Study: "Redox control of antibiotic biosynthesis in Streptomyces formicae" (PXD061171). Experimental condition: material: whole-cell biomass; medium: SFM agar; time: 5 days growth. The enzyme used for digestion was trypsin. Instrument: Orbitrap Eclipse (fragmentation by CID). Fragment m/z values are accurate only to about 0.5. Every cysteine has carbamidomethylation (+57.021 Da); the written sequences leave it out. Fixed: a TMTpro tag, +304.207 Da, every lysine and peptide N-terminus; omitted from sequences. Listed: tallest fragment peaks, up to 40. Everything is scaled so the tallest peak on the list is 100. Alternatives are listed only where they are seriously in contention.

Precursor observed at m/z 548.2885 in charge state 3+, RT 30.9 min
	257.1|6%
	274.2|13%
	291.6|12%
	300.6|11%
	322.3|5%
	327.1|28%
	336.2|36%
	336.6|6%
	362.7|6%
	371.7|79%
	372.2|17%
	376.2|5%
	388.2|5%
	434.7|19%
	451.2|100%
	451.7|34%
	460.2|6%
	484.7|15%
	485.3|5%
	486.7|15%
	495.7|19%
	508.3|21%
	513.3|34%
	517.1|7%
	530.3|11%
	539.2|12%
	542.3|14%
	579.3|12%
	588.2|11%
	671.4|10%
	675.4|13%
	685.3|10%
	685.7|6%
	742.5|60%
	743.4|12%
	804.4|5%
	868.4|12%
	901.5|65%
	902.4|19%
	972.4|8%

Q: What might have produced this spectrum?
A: AHSAAPEGASGEVR
Confidence in the match: 99%

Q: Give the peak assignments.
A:
| m/z | ion |
|---|---|
| 274.2 | y(2) |
| 460.2 | y(4) |
| 675.4 | y(7) |
| 804.4 | y(8) |
| 901.5 | y(9) |
| 451.2 | y(9)^2+ |
| 972.4 | y(10) |
| 486.7 | y(10)^2+ |
| 376.2 | b(1) |
| 300.6 | b(3)^2+ |
| 671.4 | b(4) |
| 336.2 | b(4)^2+ |
| 742.5 | b(5) |
| 371.7 | b(5)^2+ |
| 484.7 | b(7)^2+ |
| 685.3 | b(12)^2+ |
| 530.3 | y(5)-NH3 |
| 513.3 | b(2) or b(8)^2+ |
| 542.3 | parent-H2O^3+ |
| 743.4 | b(5) isotope |
| 902.4 | y(9) isotope |

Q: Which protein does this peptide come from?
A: Molybdopterin molybdenumtransferase (KY5_3382c, A0A291Q9C8), residues 143 to 156.

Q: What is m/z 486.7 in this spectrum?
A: m/z 486.7 represents y(10)^2+, namely the last 10 residues (APEGASGEVR), charge 2+.